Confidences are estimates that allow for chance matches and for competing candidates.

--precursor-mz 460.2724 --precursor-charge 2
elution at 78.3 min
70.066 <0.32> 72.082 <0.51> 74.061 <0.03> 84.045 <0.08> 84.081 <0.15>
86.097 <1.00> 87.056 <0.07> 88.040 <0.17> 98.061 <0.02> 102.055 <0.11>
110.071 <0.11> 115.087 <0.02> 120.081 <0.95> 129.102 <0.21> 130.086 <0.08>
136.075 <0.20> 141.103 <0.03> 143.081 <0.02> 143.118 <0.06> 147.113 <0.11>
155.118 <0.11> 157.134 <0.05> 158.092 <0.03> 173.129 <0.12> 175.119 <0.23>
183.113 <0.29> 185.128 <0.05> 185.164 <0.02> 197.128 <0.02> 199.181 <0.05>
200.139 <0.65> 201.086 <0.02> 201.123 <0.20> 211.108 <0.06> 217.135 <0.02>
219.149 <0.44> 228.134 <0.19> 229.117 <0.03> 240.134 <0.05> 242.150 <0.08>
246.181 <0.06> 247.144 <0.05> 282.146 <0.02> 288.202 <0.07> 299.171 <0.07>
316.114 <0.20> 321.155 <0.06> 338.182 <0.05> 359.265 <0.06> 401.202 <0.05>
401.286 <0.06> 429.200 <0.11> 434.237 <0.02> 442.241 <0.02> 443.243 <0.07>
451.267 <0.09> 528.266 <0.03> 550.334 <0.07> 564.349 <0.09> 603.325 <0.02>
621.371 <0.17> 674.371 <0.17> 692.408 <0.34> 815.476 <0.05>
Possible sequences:
- NLAAVIYR (99%)
Modifications: none | Formula: C42H70N12O11 | Precursor error: +1.7 ppm | Matched intensity: 46% | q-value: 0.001 | Protein: Protein HHL1, chloroplastic (LOC100306628, C6T081) | Location: 136-143
Fragment matches: 72.082 [immonium V], 86.097 [immonium L/I], 87.056 [a1], 115.087 [internal AA-CO], 136.075 [immonium Y], 143.081 [internal AA], 157.134 [internal LA-CO], 158.092 [y1-NH3], 175.119 [y1], 185.128 [internal LA], 200.139 [a2], 211.108 [b2-NH3], 228.134 [b2], 242.150 [internal AAV], 282.146 [b3-NH3], 299.171 [b3], 321.155 [y2-NH3], 338.182 [y2], 434.237 [y3-NH3], 451.267 [y3], 550.334 [y4], 564.349 [b6-H2O], 621.371 [y5], 692.408 [y6]

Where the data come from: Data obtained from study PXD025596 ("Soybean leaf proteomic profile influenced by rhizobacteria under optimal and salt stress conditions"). Sample origin: Glycine max. Sample details: material: leaf; setting: growth chamber, vermiculite; time: 28 days after planting. Digested with trypsin. Instrument | Q Exactive HF.